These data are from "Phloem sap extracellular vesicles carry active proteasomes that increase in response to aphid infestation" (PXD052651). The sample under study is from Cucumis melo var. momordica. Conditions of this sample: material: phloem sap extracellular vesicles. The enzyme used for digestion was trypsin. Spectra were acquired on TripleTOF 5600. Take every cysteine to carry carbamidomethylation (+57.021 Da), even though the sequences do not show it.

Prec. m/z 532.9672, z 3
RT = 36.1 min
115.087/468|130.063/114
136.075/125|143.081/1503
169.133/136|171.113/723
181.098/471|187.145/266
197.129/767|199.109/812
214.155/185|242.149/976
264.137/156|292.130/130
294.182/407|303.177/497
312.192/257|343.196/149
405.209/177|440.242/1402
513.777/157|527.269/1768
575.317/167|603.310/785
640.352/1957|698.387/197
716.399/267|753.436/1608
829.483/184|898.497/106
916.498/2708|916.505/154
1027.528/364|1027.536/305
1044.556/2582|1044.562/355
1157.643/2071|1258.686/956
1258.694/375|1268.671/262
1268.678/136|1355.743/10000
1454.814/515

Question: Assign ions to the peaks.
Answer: 303.177 is y3 +GAR | 527.269 is y5 +SH | 264.137 is y5^2+ | 640.352 is y6 +L | 753.436 is y7 +L | 916.498 is y8 +Y | 1044.556 is y9 +Q | 1258.694 is y11 +TI | 1355.743 is y12 +P | 1454.814 is y13 +V | 143.081 is b2 +AA | 242.149 is b3 +V | 898.497 is y8-H2O | 1027.528 is y9-NH3 | 513.777 is y9-H2O^2+ | 115.087 is a2 | 214.155 is a3 | 169.133 is internal VP-CO | 171.113 is internal AV | 181.098 is internal PT-H2O | 197.129 is internal VP | 199.109 is internal PT | 292.130 is internal QY | 294.182 is internal PTI-H2O | 312.192 is internal PTI | 343.196 is internal TIQ | 603.310 is internal PTIQY | 716.399 is internal PTIQYL | 136.075 is Y immonium

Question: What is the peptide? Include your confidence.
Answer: AAVPTIQYLLSHGAR
Conf.: firm

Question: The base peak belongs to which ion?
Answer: The identity of the m/z 1355.743 peak is y12: the last 12 residues (PTIQYLLSHGAR), charge 1+.

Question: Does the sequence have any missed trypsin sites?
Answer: No site was missed.